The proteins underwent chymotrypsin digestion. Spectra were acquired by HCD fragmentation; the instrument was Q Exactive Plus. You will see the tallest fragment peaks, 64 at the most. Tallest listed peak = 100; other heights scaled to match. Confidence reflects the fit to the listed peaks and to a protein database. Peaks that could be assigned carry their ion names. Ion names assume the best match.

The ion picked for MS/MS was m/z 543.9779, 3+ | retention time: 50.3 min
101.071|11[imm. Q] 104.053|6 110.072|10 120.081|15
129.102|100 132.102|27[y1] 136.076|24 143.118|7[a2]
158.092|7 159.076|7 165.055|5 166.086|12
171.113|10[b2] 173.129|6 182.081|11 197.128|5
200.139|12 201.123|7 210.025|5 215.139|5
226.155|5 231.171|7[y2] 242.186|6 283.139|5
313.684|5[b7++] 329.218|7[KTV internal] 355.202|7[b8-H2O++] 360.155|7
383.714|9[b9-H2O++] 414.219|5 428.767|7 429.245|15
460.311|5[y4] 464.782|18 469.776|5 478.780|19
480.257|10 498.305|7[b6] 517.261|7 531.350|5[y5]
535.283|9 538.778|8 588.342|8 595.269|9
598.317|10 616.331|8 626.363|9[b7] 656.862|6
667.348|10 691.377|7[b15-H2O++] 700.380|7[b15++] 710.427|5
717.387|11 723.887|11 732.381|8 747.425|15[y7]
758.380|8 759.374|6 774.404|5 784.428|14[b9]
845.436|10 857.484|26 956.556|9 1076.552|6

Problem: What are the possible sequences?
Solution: {"VAKGAAQTGVDTAKTVL": "99%"}

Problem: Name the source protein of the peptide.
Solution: Perilipin-4 (PLIN4, Q96Q06), residues 677 to 693.

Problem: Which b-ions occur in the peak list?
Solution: b2, b6, b7, b9 and b15.